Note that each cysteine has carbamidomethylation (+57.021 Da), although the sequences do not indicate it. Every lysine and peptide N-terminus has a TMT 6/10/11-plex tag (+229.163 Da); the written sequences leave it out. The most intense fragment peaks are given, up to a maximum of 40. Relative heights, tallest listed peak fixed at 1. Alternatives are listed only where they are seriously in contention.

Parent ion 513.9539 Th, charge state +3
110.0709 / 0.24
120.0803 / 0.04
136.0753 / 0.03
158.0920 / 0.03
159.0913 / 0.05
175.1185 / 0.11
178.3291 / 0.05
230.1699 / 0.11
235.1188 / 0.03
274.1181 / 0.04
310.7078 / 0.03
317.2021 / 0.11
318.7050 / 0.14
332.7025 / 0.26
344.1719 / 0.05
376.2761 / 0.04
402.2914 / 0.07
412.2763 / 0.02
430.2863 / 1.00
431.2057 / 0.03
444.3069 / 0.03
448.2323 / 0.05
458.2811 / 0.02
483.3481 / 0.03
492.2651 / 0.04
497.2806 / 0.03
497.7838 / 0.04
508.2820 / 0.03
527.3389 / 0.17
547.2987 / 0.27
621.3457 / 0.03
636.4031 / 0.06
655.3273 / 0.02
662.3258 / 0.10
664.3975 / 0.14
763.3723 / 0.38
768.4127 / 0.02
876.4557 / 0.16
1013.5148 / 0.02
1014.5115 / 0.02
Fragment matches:
430.2863  b2
763.3723  y6
547.2987  y4
332.7025  b4^2+
110.0709  Imm-H
527.3389  b3
876.4557  y7
664.3975  b4
230.1699  whole tag
317.2021  b1
175.1185  y1
662.3258  y5
402.2914  a2
636.4031  a4
159.0913  Imm-W
344.1719  y2-NH3
448.2323  y3
274.1181  SW internal
497.7838  b7^2+ iso1
497.2806  b7^2+
431.2057  y3-NH3
508.2820  p-NH3^3+
158.0920  y1-NH3
235.1188  PH internal
1014.5115  y8 iso1
412.2763  b2-H2O
1013.5148  y8
Shortlist: {"SLPHITDVSWR": "very high"}
Elemental formula: C67[13C]4H111N18[15N]O19; Calculated monoisotopic mass: 1538.8408 Da; Explained intensity: 87%; Bond coverage: 9 of 10; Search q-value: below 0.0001; Taxon: Homo sapiens; Neutral mass: 1538.840 Da; Residues whose order the peaks leave open: S9-W10

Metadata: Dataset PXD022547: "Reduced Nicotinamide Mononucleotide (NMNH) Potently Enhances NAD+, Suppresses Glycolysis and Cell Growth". In terms of species, the sample is from Homo sapiens. Conditions of this sample: material: cultured cells. Peptides were produced with trypsin as the protease. How were the spectra acquired? On Orbitrap Fusion Lumos, using HCD.